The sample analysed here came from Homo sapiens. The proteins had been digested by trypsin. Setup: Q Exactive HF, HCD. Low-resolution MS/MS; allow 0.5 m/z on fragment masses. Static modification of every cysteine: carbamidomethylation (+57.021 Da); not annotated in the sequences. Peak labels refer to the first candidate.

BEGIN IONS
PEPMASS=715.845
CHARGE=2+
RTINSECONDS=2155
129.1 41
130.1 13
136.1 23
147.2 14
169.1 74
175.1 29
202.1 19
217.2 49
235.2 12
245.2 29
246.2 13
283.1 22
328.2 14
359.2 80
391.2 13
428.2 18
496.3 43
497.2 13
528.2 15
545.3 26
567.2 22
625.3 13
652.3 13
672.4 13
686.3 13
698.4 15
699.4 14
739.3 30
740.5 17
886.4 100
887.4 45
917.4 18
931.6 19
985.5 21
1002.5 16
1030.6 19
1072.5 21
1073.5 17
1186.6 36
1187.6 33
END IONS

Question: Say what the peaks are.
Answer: 175.1 [y1]; 217.2 [a2]; 245.2 [b2]; 359.2 [y3 or b3]; 428.2 [b4-H2O]; 496.3 [y4]; 497.2 [y4 M+1]; 528.2 [b5-NH3]; 545.3 [b5]; 625.3 [y5]; 739.3 [y6]; 740.5 [y6 M+1]; 886.4 [y7]; 887.4 [y7 M+1]; 917.4 [b8-H2O]; 985.5 [y8]; 1072.5 [y9 or b9]; 1186.6 [y10]; 1187.6 [y10 M+1]

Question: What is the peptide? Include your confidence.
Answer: LMNSVFNEHPSR
Posterior probability: 0.99

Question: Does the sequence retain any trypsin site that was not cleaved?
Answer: Missed sites: 0.

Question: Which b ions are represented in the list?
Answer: b2 and b5.

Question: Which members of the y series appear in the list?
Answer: y1, y4, y5, y6, y7, y8 and y10.